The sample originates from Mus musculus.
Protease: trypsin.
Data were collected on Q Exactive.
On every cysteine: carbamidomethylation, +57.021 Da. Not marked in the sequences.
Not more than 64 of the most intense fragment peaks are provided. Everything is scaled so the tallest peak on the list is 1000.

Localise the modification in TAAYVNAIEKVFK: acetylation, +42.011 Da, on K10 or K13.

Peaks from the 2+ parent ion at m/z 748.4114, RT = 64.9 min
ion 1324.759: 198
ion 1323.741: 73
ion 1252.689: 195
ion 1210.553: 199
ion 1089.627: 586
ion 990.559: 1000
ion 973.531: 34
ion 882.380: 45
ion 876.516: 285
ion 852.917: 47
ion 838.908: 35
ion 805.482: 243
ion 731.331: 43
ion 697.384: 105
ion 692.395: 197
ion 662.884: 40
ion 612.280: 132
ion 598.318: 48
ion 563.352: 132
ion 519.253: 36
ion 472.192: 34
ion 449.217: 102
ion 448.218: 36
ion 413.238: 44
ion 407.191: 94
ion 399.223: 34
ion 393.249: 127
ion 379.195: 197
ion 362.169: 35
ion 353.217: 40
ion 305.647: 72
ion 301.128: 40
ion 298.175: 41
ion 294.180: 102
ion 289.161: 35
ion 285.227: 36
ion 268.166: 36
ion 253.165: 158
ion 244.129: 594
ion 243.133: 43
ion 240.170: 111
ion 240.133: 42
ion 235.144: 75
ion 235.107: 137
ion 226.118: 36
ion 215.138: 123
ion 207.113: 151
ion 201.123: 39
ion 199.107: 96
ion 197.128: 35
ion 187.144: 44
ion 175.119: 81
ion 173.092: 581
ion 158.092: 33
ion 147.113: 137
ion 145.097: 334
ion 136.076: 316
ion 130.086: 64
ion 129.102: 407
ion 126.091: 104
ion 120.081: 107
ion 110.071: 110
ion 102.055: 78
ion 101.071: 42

Ion evidence (y1 at 147.113, y2 at 294.180 and y3 at 393.249) fits K10, not K13. The location is K10: TAAYVNAIEK[Acetyl]VFK.

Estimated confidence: high, 99%
Annotated peaks: imm. E = 102.055, imm. F = 120.081, imm. K(ac)-NH3 = 126.091, y1-H2O = 129.102, y1-NH3 = 130.086, imm. Y = 136.076, a2 = 145.097, y1 = 147.113, b2 = 173.092, internal AY-CO = 207.113, internal IE-CO = 215.138, b3-H2O = 226.118, internal AY = 235.107, internal IE = 243.133, b3 = 244.129, y2 = 294.180, a4 = 379.195, y3 = 393.249, internal EK[Acetyl]V = 399.223, b4 = 407.191, internal IEK[Acetyl] = 413.238, internal AYVN = 448.218, y4 = 563.352, y5 = 692.395, y6 = 805.482, y7 = 876.516, y8-NH3 = 973.531, y8 = 990.559, y9 = 1089.627, y10 = 1252.689